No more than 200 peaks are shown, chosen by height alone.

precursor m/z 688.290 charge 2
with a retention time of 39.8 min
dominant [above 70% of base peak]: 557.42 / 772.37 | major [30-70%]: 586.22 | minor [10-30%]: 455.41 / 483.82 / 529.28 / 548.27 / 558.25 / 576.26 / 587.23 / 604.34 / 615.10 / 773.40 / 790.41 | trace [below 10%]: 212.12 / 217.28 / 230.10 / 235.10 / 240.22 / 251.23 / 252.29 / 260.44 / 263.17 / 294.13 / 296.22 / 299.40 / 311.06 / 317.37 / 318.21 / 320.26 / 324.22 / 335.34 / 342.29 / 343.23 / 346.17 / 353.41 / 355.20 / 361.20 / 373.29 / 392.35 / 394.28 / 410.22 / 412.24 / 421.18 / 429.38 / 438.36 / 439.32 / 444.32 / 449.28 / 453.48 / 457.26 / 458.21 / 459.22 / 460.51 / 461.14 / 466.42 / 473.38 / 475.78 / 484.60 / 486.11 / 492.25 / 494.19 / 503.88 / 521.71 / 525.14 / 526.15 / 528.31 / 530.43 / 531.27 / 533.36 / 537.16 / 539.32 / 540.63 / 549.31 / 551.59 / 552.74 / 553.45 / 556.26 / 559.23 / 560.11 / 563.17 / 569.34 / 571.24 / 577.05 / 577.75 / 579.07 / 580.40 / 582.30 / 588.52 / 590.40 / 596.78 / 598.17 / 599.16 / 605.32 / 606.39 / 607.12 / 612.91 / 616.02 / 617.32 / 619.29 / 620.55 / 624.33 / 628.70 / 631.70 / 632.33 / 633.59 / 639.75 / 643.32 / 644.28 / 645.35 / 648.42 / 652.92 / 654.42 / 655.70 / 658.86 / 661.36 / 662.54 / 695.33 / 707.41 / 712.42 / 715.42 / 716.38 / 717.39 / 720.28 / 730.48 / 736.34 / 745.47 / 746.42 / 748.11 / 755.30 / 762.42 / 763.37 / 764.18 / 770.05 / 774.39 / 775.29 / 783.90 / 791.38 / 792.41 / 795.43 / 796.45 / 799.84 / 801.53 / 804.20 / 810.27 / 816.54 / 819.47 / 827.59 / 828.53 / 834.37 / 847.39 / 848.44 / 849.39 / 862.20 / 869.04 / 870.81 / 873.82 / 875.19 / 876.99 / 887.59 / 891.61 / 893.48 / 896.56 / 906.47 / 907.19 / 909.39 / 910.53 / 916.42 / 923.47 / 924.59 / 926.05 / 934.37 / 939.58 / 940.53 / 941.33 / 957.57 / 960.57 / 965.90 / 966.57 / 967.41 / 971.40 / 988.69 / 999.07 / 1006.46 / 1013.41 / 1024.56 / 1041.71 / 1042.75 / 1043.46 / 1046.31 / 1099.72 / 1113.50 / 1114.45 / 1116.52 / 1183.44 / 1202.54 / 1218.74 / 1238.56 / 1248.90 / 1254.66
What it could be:
1. FDFGHWGH(cam)C(cam)R, 90%
PTMs: carbamidomethylation on H8 and carbamidomethylation on C9; Elemental formula: C62H78N20O15S; Calculated mass: 1374.5676 Da; Intensity explained: 46%; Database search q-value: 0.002; Precursor neutral mass: 1374.565 Da
Explained peaks:
b2 263.17
y2 335.34
b4-H2O 449.28
y6++ 455.41
y7++ 483.82
y3 529.28
y3 isotope 530.43
y8++ 557.42
a5 576.26
y4 586.22
y4 isotope 587.23
b5 604.34
b5 isotope 605.32
y9++ 615.10
y5 772.37
y5 isotope 773.40
b6 790.41
b6 isotope 791.38
b7 847.39
b7 isotope 848.44
y6 909.39
y6 isotope 910.53
y7 966.57
y7 isotope 967.41
y8 1113.50

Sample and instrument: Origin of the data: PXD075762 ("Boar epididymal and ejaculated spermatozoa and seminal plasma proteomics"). The biological material was derived from Sus scrofa domesticus. Experimental condition: strain: Pietrain; material: ejaculated spermatozoa; health: mature fertile; fraction: gel band 19; extract: SDS extraction, SDS-PAGE in-gel tryptic digest. Protease used: trypsin. Instrument: LTQ Orbitrap Velos (fragmentation by CID). Fragments were measured at unit resolution, so match them within 0.5 m/z.